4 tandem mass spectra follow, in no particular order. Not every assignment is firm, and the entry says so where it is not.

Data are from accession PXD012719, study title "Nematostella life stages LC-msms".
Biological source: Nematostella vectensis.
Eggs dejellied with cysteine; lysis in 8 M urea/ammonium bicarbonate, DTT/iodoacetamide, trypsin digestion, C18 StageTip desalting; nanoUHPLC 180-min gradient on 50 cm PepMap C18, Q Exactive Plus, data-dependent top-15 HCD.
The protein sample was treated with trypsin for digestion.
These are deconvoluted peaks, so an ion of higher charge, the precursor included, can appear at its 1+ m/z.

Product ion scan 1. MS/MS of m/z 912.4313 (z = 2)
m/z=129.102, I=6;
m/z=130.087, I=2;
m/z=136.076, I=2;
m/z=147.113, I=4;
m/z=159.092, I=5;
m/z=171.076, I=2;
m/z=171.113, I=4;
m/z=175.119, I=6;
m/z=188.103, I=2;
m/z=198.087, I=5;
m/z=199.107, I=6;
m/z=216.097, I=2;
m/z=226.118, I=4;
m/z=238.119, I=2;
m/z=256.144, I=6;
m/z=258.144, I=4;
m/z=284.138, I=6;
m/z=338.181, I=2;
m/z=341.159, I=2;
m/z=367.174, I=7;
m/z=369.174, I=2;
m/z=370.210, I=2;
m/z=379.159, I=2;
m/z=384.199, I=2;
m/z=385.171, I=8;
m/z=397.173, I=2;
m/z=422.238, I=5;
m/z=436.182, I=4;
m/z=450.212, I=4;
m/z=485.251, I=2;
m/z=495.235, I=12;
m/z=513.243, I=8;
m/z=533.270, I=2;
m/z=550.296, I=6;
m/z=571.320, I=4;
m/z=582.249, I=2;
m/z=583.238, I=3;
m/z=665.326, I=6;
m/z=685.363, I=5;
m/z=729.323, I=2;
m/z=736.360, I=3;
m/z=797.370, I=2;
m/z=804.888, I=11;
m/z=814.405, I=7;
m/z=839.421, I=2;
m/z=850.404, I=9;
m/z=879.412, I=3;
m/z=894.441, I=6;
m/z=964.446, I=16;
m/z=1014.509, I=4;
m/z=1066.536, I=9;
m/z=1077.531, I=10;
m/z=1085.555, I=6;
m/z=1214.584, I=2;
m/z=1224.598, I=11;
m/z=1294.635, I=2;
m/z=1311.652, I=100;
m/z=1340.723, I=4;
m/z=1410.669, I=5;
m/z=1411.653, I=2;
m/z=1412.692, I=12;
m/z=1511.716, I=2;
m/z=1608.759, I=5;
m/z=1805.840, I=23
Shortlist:
* QSPTGEFLNNADQFQK | 0.99
Annotated peaks:
y1 147.113
y3 422.238
y4 550.296
y5 665.326
y6 736.360
y7 850.404
y8 964.446
y9 1077.531
y10 1224.598
y12 1410.669
y13 1511.716
y14 1608.759
y14²⁺ 804.888
b2 216.097
y1-H2O 129.102
y1-NH3 130.087
y2-NH3 258.144
y4-NH3 533.270
b2-H2O 198.087
b4-NH3 397.173
b6-H2O 582.249
b6-NH3 583.238
b7-H2O 729.323
a2 188.103
int PTGE 385.171

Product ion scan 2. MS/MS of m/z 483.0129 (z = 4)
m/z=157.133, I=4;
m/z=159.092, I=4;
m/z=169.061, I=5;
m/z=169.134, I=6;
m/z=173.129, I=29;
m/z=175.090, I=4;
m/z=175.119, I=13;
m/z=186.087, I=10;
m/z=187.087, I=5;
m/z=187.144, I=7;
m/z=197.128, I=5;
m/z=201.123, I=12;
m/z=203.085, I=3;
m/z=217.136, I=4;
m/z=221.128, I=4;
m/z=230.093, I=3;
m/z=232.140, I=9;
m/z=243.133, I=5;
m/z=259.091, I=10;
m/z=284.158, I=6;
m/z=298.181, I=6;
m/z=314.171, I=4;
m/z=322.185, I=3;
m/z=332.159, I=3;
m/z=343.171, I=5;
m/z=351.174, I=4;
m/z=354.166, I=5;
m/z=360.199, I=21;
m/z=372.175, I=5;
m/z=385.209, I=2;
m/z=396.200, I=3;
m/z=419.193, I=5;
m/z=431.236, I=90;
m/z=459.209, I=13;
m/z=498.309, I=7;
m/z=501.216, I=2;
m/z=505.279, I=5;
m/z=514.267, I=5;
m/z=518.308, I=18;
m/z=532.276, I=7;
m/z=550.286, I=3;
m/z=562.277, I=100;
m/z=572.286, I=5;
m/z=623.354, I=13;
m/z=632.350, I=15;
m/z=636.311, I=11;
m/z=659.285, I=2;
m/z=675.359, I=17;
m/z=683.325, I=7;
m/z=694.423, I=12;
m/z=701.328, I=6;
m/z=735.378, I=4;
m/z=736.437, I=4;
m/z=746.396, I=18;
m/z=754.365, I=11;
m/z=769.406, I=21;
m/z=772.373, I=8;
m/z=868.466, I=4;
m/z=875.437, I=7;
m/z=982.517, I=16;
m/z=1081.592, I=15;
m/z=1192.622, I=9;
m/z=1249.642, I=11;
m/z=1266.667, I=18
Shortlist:
* ISTFTLGQVNVHNPFVR | 0.99
Annotated peaks:
y1 175.119
y4 518.308
y5 632.350
y6 769.406
y6²⁺ 385.209
y8 982.517
y9 1081.592
y11 1266.667
b2 201.123
b5 550.286
y10-NH3 1192.622
y11-NH3 1249.642
b3-H2O 284.158
b5-H2O 532.276
a2 173.129
int GQ 186.087
int NVH 351.174

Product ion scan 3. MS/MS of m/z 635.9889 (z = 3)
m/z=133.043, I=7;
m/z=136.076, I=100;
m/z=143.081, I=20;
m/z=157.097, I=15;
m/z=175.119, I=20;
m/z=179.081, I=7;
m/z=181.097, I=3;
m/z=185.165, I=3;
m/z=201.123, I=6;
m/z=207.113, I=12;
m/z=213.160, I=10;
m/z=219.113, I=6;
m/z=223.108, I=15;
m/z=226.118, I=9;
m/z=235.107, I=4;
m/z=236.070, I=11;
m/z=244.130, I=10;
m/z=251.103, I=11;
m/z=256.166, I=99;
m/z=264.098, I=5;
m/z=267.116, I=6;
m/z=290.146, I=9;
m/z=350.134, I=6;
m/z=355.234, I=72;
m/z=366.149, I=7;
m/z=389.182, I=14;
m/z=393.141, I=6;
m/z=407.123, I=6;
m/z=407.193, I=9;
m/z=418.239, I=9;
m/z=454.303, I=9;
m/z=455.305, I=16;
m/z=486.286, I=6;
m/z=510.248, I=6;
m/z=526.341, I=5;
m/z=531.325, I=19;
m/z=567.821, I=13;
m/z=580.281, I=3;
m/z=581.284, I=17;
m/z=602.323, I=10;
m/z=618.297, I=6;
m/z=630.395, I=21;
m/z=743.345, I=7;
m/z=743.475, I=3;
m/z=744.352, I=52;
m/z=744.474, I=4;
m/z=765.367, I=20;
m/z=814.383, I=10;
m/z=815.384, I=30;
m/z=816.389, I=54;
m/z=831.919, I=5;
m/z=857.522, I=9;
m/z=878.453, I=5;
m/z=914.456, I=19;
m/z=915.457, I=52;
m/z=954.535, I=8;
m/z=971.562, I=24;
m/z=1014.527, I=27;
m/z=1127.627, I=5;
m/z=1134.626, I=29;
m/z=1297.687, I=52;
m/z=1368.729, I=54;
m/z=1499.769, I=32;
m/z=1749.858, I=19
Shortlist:
* [Carbamyl]-LSYMAYYNNLVLKDR | 0.80
Annotated peaks:
y1 175.119
y2 290.146
y3 418.239
y4 531.325
y5 630.395
y6 743.475
y7 857.522
y8 971.562
y8²⁺ 486.286
y9 1134.626
y9²⁺ 567.821
y10 1297.687
y11 1368.729
y12 1499.769
y13²⁺ 831.919
y14 1749.858
b1 157.097
b2 244.130
b3 407.193
y8-NH3 954.535
b2-H2O 226.118
b3-H2O 389.182
int LV-CO 185.165
int AY-CO 207.113
int LV 213.160
int SY-CO 223.108
int AY 235.107
int SY 251.103
int YMA 366.149
immonium Y 136.076

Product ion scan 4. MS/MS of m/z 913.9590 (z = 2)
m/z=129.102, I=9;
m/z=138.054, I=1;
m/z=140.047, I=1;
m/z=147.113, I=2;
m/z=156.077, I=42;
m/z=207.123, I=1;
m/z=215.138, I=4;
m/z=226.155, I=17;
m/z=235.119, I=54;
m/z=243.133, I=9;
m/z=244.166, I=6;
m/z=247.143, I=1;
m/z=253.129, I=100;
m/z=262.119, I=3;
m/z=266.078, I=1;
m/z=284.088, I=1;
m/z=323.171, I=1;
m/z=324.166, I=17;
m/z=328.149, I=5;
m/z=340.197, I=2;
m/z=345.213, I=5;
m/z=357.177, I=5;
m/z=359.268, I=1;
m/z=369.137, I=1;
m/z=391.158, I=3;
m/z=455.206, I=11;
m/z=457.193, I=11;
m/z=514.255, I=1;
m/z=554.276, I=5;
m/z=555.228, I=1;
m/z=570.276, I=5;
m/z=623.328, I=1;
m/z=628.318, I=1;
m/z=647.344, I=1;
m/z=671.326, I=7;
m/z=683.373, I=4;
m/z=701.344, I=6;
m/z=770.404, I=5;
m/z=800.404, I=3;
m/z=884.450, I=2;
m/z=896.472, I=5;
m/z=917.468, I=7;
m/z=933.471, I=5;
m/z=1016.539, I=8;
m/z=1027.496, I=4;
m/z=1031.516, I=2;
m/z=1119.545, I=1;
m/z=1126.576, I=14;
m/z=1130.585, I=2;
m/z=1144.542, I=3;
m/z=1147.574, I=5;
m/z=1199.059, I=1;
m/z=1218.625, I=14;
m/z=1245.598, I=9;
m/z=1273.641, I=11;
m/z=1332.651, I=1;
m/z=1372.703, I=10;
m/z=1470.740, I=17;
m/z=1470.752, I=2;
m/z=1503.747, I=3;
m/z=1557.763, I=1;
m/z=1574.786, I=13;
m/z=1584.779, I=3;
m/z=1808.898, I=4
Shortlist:
* IENPKTSQEVFVMAPH | 0.99
Annotated peaks:
y1 156.077
y2 253.129
y3 324.166
y4 455.206
y5 554.276
y6 701.344
y7 800.404
y10 1144.542
y11 1245.598
y13 1470.740
y14 1584.779
b2 243.133
b3 357.177
b6 683.373
b7 770.404
b9 1027.496
b9²⁺ 514.255
b10 1126.576
b11 1273.641
b12 1372.703
b13 1503.747
b14 1574.786
y2-H2O 235.119
b11-H2O²⁺ 628.318
b14-NH3 1557.763
a2 215.138
int PK 226.155
int VF 247.143
int NPK 340.197